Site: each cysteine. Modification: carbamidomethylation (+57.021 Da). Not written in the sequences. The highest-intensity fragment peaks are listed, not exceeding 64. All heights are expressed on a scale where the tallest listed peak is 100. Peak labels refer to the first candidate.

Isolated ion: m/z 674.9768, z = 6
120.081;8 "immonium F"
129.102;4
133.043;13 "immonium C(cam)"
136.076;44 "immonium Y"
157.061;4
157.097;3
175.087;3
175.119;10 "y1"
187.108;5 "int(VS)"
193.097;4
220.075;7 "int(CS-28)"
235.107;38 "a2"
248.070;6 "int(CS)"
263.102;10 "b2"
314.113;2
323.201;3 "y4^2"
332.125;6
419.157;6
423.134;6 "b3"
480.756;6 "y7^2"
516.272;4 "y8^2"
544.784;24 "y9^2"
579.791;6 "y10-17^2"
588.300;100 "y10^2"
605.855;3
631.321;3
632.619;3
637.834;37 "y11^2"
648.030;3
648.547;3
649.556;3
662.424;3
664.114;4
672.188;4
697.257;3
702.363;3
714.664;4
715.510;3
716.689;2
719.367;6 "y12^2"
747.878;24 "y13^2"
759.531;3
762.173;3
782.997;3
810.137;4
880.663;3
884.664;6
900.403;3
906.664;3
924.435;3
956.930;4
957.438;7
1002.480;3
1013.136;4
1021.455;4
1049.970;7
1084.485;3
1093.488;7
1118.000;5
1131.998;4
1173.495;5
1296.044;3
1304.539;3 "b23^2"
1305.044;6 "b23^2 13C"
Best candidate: DFCSPTTSIMHHNNRFSMGNSEGYVSGAGEEWKRR
How sure: good
Alternatives: none in contention
PTMs: only the fixed ones; Formula: C170H254N54O56S3; Precursor mass error: +7.9 ppm; Bonds covered: 11 of 34; Observed mass: 4043.817 Da; Residues whose order the peaks leave open: D1-F2, S4-E22, G29-E31, W32-R34

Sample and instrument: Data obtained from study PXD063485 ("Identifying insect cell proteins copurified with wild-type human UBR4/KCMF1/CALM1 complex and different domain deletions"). Sample organism: Trichoplusia ni. Experimental condition: strain: High Five cells; material: purified recombinant human UBR4/KCMF1/CALM1 complex with copurified insect proteins; extract: HisTrap affinity and size-exclusion purification. Digested with Asp-N. These are HCD spectra acquired on Orbitrap Exploris 480.